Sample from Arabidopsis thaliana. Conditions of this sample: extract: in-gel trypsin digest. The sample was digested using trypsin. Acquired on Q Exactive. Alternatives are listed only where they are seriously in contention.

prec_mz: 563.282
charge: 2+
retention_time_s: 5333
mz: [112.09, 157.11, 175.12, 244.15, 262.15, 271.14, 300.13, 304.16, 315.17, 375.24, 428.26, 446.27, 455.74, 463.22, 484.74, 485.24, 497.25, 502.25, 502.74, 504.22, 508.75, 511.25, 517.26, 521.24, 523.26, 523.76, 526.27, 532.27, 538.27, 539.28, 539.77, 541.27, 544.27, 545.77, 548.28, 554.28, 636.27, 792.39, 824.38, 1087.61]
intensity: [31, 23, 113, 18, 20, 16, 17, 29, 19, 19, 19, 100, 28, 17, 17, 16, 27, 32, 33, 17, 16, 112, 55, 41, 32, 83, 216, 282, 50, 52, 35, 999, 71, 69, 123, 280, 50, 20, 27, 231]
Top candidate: NTVLVDALSR, carrying a calcium ion in place of two protons (+37.947 Da) at an undetermined site
Probability: 75%
Fragment annotation: {"y1-H2O+": 157.11, "y1+": 175.12, "y2-H2O+": 244.15, "y2+": 262.15, "y5++": 300.13, "b3+": 315.17, "y3+": 375.24, "y4-H2O+": 428.26, "y4+": 446.27, "y8++": 455.74, "y9-H2O++": 497.25, "precursor-H2O++": 554.28}